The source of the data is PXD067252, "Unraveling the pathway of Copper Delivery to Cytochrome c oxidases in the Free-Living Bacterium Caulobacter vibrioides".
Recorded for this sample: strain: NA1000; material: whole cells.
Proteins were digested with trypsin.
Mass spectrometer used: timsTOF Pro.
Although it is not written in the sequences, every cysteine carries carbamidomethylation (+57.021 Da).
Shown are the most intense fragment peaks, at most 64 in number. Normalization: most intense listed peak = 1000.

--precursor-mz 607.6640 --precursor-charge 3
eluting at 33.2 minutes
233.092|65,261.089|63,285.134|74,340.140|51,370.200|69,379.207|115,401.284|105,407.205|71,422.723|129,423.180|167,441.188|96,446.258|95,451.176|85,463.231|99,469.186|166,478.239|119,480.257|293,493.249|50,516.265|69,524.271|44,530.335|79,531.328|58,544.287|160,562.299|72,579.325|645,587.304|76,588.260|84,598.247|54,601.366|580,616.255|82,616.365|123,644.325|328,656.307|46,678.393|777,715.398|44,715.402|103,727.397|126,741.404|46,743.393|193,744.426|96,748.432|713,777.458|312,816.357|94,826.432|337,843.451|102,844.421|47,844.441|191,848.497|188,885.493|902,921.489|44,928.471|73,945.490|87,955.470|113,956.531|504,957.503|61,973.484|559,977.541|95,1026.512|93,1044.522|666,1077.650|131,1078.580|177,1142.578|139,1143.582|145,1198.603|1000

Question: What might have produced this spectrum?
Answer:
- HLHQAGVTEAVVVTGFR 99%

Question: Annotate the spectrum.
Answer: 379.207 is y3; 480.257 is y4; 579.325 is y5; 678.393 is y6; 777.458 is y7; 848.497 is y8; 977.541 is y9; 1078.580 is y10; 516.265 is b4; 587.304 is b5; 644.325 is b6; 743.393 is b7; 844.441 is b8; 422.723 is b8 2+; 973.484 is b9; 1044.522 is b10; 1143.582 is b11; 463.231 is y4-NH3; 562.299 is y5-NH3; 370.200 is b3-H2O; 826.432 is b8-H2O; 955.470 is b9-H2O; 478.239 is b9-H2O 2+; 1026.512 is b10-H2O; 741.404 is b15-H2O 2+; 715.398 is a7; 945.490 is a9

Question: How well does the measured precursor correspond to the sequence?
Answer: The m/z calculates to 607.6637, so the error is +0.5 ppm.

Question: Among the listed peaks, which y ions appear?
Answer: y3, y4, y5, y6, y7, y8, y9 and y10.

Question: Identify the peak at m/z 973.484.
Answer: That peak, m/z 973.484, is b9: the first 9 residues (HLHQAGVTE), charge 1+.